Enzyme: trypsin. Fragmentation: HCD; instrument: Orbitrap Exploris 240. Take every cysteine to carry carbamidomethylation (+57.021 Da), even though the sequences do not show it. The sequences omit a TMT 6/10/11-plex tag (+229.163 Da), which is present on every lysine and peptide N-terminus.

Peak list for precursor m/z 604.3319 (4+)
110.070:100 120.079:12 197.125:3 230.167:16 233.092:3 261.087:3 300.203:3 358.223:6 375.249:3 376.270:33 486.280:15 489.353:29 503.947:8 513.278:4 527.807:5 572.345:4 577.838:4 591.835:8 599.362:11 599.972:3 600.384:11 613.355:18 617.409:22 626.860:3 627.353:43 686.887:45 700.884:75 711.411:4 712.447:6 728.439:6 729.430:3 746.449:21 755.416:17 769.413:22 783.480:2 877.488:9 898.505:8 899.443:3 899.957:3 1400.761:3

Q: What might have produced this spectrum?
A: QQLLADRQAFHMEQLK [99%]

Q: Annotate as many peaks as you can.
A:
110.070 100 imm H
120.079 12 imm F
197.125 3 unassigned
230.167 16 whole tag
233.092 3 ME-CO internal
261.087 3 ME internal
300.203 3 unassigned
358.223 6 b1
375.249 3 unassigned
376.270 33 y1
486.280 15 b2
489.353 29 y2
503.947 8 unassigned
513.278 4 b11³⁺
527.807 5 b7²⁺
572.345 4 unassigned
577.838 4 unassigned
591.835 8 b8²⁺
599.362 11 b3
599.972 3 b13³⁺
600.384 11 y3-NH3
613.355 18 unassigned
617.409 22 y3
626.860 3 unassigned
627.353 43 b9²⁺
686.887 45 unassigned
700.884 75 b10²⁺
711.411 4 unassigned
712.447 6 b4
728.439 6 y4-H2O
729.430 3 y4-NH3
746.449 21 y4
755.416 17 unassigned
769.413 22 b11²⁺
783.480 2 b5
877.488 9 y5
898.505 8 b6
899.443 3 unassigned
899.957 3 y13-NH3²⁺
1400.761 3 b10

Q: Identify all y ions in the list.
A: y1, y2, y3, y4 and y5.